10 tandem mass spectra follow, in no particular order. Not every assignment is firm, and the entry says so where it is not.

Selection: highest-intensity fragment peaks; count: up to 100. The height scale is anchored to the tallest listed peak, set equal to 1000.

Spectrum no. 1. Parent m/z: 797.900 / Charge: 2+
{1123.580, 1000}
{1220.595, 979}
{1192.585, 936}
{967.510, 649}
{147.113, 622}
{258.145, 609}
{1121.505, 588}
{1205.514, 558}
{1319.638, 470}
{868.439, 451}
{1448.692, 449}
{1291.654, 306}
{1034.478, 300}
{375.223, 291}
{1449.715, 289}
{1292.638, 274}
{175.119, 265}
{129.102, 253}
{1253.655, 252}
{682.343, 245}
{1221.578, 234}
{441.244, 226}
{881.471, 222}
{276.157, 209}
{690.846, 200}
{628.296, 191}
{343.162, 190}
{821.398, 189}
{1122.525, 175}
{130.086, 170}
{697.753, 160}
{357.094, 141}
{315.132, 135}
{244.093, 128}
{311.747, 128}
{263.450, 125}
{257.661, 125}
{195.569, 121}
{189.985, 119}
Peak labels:
ion	m/z
y1	147.113
y2	276.157
y3	375.223
y8	868.439
y9	967.510
y11	1123.580
y13^2+	690.846
b3	343.162
b6	628.296
b10	1034.478
b11	1121.505
b12	1220.595
b13	1319.638
b14	1448.692
y1-18	129.102
y1-17	130.086
y2-18	258.145
y13-17^2+	682.343
a12	1192.585
a13	1291.654
internal-DQ	244.093
internal-QEG	315.132
Best candidate: VDQEGVVAVDSVVEK and a sodium ion in place of a proton (+21.982 Da), position not fixed by the fragments [0.90]

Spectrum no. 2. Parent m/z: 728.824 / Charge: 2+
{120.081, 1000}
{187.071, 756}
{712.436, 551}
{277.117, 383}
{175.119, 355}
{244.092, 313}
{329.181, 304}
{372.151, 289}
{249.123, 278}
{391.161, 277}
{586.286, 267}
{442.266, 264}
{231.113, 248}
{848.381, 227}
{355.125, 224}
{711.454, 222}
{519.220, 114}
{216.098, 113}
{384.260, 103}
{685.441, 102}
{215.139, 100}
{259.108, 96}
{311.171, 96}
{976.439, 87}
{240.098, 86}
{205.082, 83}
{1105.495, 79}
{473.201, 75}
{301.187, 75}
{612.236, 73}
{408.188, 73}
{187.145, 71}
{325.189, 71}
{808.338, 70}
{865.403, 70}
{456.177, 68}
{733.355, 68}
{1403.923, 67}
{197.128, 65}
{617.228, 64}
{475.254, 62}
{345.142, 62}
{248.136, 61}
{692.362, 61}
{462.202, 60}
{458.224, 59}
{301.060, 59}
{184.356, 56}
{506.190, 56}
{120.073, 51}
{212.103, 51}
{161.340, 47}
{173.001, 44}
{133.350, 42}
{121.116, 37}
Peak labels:
ion	m/z
y2	205.082
b2	215.139
b4	458.224
b5	586.286
b6	733.355
b7	848.381
b8	976.439
y2-18	187.071
y4-18	462.202
b2-18	197.128
b3-18	325.189
a2	187.145
internal-TQD	345.142
internal-QDQ	372.151
internal-DQF	391.161
internal-TQDQ	473.201
internal-DQFD	506.190
internal-QDQF	519.220
immonium F	120.081
Best candidate: ITQDQFDQQFEG as its M+1 isotope [0.99]
Formula: C63H90N16O24
Share of listed intensity explained: 43%
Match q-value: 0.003
From protein: ATP-dependent RNA helicase (LOC113494462, A0A7E5VK78)

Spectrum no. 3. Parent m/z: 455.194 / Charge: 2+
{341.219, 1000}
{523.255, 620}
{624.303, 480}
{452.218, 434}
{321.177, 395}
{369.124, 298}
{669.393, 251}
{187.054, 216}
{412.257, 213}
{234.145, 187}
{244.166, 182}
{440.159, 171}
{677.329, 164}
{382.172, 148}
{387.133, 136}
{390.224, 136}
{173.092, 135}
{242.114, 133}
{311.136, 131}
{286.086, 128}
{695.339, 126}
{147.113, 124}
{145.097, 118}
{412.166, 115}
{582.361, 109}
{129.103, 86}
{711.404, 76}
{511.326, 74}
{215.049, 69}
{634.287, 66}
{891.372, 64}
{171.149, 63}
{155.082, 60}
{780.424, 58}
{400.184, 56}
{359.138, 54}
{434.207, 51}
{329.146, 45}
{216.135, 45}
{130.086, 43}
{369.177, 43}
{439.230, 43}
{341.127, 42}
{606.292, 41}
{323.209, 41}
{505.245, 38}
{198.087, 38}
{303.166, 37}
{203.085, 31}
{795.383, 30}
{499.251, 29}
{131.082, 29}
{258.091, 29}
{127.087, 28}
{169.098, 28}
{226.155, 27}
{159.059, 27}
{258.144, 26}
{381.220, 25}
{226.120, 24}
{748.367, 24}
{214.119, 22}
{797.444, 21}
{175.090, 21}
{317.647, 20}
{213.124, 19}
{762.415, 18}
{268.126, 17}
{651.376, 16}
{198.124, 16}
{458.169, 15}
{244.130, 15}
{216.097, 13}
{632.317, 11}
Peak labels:
ion	m/z
y1	147.113
y2	234.145
y3	321.177
y4	452.218
y5	523.255
y6	624.303
y7	695.339
b2	215.049
b3	286.086
b4	387.133
b5	458.169
y1-18	129.103
y1-17	130.086
y2-18	216.135
y3-18	303.166
y4-18	434.207
y5-18	505.245
y6-18	606.292
y7-18	677.329
y8-18	748.367
b4-18	369.124
b5-18	440.159
a2	187.054
a3	258.091
a4	359.138
internal-AT-28	145.097
internal-AT-18	155.082
internal-AT	173.092
internal-AM-28	175.090
internal-AM	203.085
internal-AAT-18	226.120
internal-AAT	244.130
Best candidate: C[Pyro-carbamidomethyl]AATAMSSK [0.75]; or other [0.25]

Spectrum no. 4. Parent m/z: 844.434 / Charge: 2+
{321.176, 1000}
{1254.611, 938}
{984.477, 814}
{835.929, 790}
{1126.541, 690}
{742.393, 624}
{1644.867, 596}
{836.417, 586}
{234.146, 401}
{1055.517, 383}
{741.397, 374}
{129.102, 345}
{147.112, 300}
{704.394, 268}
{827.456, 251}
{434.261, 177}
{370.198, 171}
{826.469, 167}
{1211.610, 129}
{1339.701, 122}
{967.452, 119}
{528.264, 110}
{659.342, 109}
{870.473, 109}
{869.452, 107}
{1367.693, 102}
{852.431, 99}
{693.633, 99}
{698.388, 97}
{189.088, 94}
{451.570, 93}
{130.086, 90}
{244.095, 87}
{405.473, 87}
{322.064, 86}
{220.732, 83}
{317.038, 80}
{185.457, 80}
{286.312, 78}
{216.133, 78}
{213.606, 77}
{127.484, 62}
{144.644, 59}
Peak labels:
ion	m/z
y1	147.112
y2	234.146
y3	321.176
y4	434.261
y7	704.394
y13^2+	659.342
b6	741.397
b8	869.452
b9	984.477
b10	1055.517
b10^2+	528.264
b11	1126.541
b12	1254.611
b13	1367.693
y1-17	130.086
y2-18	216.133
b8-17	852.431
b9-17	967.452
a1	129.102
a13	1339.701
prec-17^2+	835.929
internal-DGA	244.095
Best candidate: [Carbamyl]-LVDRVDGADAAQISSK [0.75]; or other [0.25]

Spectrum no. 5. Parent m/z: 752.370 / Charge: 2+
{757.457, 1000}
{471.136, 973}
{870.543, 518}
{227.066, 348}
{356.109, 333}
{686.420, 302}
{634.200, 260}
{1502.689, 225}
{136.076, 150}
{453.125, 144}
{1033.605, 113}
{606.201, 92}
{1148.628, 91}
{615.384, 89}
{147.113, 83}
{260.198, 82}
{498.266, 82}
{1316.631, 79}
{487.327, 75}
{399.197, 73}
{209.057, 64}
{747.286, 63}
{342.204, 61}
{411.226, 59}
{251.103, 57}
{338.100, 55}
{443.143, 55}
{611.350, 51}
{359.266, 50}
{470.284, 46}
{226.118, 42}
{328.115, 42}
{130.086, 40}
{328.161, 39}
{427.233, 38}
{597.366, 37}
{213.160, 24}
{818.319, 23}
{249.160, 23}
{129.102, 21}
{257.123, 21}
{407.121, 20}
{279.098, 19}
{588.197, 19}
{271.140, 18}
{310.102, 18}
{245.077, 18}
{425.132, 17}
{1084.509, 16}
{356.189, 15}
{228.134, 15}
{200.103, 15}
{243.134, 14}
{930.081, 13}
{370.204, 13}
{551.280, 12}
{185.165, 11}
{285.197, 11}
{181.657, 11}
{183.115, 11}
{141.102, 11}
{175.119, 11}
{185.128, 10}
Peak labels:
ion	m/z
y1	147.113
y2	260.198
y3	359.266
y4	487.327
y5	615.384
y6	686.420
y7	757.457
y8	870.543
y9	1033.605
y10	1148.628
b2	227.066
b3	356.109
b4	471.136
b5	634.200
b6	747.286
b7	818.319
y1-18	129.102
y1-17	130.086
b2-18	209.057
b3-18	338.100
b4-18	453.125
a3	328.115
a4	443.143
a5	606.201
internal-IA	185.128
internal-VL-28	185.165
internal-AQ	200.103
internal-VL	213.160
internal-QV	228.134
internal-ED	245.077
internal-DY-28	251.103
internal-QQ	257.123
internal-AAQ	271.140
internal-DY	279.098
internal-AQQ	328.161
internal-AAQQ	399.197
internal-AQQV	427.233
immonium Y	136.076
Best candidate: EN[Ammonia-loss]EDYIAAQQVLK [0.75]; or other [0.25]

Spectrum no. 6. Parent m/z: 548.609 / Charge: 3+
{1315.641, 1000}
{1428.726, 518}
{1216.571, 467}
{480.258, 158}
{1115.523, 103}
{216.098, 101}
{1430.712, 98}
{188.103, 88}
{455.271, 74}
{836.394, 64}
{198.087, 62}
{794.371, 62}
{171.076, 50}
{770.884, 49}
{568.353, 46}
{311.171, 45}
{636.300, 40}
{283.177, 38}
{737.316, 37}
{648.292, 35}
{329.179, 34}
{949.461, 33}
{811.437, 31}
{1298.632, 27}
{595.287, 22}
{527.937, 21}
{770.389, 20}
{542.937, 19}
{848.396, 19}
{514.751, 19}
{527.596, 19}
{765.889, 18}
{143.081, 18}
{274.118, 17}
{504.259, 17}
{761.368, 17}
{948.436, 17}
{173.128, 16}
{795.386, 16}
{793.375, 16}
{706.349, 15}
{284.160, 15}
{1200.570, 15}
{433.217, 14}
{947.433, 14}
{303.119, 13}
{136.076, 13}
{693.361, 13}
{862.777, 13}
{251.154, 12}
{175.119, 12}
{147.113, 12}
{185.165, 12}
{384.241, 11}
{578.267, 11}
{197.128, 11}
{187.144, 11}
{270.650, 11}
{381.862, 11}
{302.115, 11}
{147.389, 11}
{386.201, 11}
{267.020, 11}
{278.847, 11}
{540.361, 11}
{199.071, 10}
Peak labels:
ion	m/z
y1	175.119
y4	480.258
y5	595.287
y7^2+	433.217
y8^2+	514.751
y9	1115.523
y10	1216.571
y11	1315.641
y12	1428.726
b2	216.098
b3	329.179
y7-17	848.396
y12-17^2+	706.349
b2-18	198.087
b2-17	199.071
b3-18	311.171
a2	188.103
prec-17^3+	542.937
immonium Y	136.076
Best candidate: NTIVTSYNRN[Deamidated]FTGR [0.98]
Formula: C70H110N22O24
Share of listed intensity explained: 70%
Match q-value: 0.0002

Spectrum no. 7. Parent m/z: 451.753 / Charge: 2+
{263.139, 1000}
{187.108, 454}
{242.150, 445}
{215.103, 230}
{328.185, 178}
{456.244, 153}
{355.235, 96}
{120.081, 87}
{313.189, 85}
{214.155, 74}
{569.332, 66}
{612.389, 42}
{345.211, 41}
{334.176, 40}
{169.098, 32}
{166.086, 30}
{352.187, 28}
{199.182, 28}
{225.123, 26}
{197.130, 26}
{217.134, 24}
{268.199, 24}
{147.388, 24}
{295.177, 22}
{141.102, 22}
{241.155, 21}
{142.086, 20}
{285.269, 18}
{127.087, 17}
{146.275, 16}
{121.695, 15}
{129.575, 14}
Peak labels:
ion	m/z
y1	166.086
y2	263.139
y3	334.176
b2	215.103
b3	328.185
b4	456.244
b5	569.332
a2	187.108
internal-AP-28	141.102
internal-AP	169.098
internal-IQ-28	214.155
internal-IQ	242.150
internal-QIA	313.189
internal-IQI	355.235
immonium F	120.081
Best candidate: DVIQIAPF [0.99]
Formula: C43H67N9O12
Share of listed intensity explained: 88%
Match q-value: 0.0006
From protein: Glutathione synthetase (LOC113494305, A0A7E5VJC9)
Peptide ends: one end was not made by the enzyme

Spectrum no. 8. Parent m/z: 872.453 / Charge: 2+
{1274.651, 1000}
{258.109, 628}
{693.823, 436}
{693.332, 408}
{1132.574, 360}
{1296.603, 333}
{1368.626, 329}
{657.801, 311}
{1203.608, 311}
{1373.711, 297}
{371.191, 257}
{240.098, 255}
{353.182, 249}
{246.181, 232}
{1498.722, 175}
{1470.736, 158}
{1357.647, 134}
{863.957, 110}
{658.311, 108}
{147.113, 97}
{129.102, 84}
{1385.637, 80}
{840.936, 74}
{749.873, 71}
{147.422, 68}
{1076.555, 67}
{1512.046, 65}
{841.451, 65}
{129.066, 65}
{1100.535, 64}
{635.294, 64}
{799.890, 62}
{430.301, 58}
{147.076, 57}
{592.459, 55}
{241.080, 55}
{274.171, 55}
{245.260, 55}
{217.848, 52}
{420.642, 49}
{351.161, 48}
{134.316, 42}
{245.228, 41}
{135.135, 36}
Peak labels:
ion	m/z
y1	147.113
y2	246.181
y4	430.301
y10	1132.574
y11	1203.608
y12	1274.651
y13	1373.711
b2	258.109
b3	371.191
b12^2+	657.801
b13	1385.637
b13^2+	693.332
b14	1498.722
b14^2+	749.873
y1-18	129.102
b2-18	240.098
b2-17	241.080
b3-18	353.182
b12-18	1296.603
b13-17	1368.626
a13	1357.647
a14	1470.736
internal-AG	129.066
Best candidate: EQLVAAGHEQTQAIVK + a sodium ion in place of a proton (+21.982 Da) (site open) [0.90]
From protein: Spectrin alpha chain isoform X1 (LOC113494614, A0A7E5VKL6)

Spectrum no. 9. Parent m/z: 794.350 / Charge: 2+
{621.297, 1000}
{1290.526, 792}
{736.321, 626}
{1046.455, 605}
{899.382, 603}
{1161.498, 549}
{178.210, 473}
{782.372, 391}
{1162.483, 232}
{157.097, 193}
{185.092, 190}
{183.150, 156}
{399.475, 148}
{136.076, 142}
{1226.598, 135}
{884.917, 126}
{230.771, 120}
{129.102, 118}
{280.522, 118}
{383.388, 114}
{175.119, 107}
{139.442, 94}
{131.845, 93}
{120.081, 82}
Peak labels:
ion	m/z
y1	175.119
y6	621.297
y7	736.321
y8	899.382
y9	1046.455
y11	1290.526
b2	185.092
a2	157.097
immonium F	120.081
immonium Y	136.076
Best candidate: SPIEDFYN[Deamidated]GSSQSR [0.99]
Formula: C67H98N18O27
Share of listed intensity explained: 60%
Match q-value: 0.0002
From protein: Ran-binding protein 3 (LOC113495064, A0A7E5VMA4)

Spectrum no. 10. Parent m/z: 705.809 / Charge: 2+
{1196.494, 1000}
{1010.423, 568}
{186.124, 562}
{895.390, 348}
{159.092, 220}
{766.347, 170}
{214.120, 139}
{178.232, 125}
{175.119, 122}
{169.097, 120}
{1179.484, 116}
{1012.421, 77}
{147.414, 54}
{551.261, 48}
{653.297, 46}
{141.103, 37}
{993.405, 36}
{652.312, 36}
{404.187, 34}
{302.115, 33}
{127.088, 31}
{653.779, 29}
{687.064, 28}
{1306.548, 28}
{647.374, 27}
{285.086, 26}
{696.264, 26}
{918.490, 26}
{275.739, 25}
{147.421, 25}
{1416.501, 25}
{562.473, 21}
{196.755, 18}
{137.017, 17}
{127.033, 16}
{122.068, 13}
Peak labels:
ion	m/z
y1	175.119
y3	404.187
y4	551.261
y5	652.312
y6	766.347
y7	895.390
y8	1010.423
y9	1196.494
b2	214.120
y8-17	993.405
y9-17	1179.484
a2	186.124
internal-WD	302.115
immonium W	159.092
Best candidate: NVWDENTFNDR as its M+1 isotope [0.99]
Formula: C60H84N18O22
Share of listed intensity explained: 80%
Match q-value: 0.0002
From protein: peptidylamidoglycolate lyase (LOC113501766, A0A7E5WED5)

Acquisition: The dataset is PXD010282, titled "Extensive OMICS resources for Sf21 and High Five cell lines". The study covers Spodoptera frugiperda and Trichoplusia ni. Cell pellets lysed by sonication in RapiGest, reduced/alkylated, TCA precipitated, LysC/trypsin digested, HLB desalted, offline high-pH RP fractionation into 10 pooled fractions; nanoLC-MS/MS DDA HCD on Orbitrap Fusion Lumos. Proteolysis was carried out with trypsin. Fragment peaks have been charge-reduced to 1+ wherever their charge could be determined.